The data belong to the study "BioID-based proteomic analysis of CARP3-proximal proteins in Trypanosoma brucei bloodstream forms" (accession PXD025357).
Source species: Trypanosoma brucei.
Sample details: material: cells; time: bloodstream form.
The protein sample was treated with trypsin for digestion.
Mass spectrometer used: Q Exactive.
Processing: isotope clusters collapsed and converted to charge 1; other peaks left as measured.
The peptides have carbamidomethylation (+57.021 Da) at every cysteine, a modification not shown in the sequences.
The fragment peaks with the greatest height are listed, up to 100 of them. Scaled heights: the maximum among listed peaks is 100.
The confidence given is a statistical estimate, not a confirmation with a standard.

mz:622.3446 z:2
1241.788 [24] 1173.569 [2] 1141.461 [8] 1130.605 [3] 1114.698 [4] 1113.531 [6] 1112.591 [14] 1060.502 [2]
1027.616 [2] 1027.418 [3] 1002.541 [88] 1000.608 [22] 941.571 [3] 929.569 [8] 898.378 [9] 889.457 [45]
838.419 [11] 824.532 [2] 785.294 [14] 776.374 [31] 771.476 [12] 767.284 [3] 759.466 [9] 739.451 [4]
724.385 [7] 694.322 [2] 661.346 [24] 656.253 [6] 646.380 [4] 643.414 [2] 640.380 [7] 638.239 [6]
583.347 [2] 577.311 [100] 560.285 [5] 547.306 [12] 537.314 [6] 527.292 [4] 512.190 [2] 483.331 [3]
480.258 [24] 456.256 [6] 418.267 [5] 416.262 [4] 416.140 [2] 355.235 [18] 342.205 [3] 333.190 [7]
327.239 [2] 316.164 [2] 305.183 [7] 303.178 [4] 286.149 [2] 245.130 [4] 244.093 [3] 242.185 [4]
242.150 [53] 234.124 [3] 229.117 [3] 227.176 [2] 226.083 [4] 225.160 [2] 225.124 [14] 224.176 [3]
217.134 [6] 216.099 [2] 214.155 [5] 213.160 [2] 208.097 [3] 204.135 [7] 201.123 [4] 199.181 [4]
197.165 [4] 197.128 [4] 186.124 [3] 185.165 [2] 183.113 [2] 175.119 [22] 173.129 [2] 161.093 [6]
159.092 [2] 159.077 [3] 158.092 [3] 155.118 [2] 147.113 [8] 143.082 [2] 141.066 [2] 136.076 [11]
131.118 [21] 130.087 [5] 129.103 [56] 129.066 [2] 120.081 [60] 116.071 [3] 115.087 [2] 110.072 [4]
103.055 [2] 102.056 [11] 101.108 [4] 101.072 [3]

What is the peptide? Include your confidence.
IQLLDNMLQR (very strong, 99%)

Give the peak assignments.
175.119 → y(1)
303.178 → y(2)
416.262 → y(3)
547.306 → y(4)
661.346 → y(5)
776.374 → y(6)
889.457 → y(7)
1002.541 → y(8)
1130.605 → y(9)
242.150 → b(2)
355.235 → b(3)
583.347 → b(5)
158.092 → y(1)-NH3
286.149 → y(2)-NH3
1112.591 → y(9)-H2O
225.124 → b(2)-NH3
214.155 → a(2)
327.239 → a(3)
342.205 → internal LLD
101.072 → immonium Q

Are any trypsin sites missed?
No missed sites.

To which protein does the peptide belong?
Phosphoglycerate kinase, cytosolic (P07377), residues 225 to 234; number of other genes with the same peptide: 3.

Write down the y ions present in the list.
y1, y2, y3, y4, y5, y6, y7, y8 and y9.

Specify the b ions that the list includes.
b2, b3 and b5.